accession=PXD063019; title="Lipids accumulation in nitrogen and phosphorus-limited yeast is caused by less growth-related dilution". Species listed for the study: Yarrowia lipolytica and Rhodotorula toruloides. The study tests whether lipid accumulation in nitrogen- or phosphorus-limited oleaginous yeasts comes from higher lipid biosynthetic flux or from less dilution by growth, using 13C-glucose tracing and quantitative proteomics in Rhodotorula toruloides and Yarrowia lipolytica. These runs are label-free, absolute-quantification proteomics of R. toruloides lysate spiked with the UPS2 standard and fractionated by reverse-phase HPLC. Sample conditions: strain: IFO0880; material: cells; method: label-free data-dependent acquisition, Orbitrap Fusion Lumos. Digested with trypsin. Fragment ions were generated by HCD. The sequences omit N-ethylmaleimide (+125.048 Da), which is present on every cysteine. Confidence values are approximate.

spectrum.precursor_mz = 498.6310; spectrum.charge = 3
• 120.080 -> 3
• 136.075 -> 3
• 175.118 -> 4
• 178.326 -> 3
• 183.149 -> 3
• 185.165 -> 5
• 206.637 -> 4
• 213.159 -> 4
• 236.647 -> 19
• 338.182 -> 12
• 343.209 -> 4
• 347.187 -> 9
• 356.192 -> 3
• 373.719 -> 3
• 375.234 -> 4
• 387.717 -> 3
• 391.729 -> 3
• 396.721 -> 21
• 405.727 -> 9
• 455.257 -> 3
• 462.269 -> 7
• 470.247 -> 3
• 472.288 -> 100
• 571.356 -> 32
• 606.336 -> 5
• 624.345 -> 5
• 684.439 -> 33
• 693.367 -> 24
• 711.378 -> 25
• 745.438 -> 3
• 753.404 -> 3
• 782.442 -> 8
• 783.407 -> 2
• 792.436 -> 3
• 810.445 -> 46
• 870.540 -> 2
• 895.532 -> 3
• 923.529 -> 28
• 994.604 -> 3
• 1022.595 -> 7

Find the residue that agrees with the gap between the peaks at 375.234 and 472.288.
For a gap of 97.054, the match is proline (P), with residue mass 97.053.

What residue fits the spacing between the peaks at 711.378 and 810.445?
gap=99.067; residue=valine (V); residue mass=99.068

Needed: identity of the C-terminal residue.
Arginine, written R.

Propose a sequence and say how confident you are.
RVSPPSSVLVPISR (confidence 99%)

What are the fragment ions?
175.118 = y1, 375.234 = y3, 472.288 = y4, 236.647 = y4²⁺, 571.356 = y5, 684.439 = y6, 870.540 = y8, 343.209 = b3, 624.345 = b6, 711.378 = b7, 356.192 = b7²⁺, 810.445 = b8, 405.727 = b8²⁺, 923.529 = b9, 462.269 = b9²⁺, 1022.595 = b10, 455.257 = y4-NH3, 120.080 = b2-NH3²⁺, 606.336 = b6-H2O, 693.367 = b7-H2O, 347.187 = b7-H2O²⁺, 792.436 = b8-H2O, 396.721 = b8-H2O²⁺, 895.532 = a9, 994.604 = a10, 185.165 = VL-CO internal, 213.159 = VL internal

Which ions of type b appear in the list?
b3, b6, b7, b8, b9 and b10.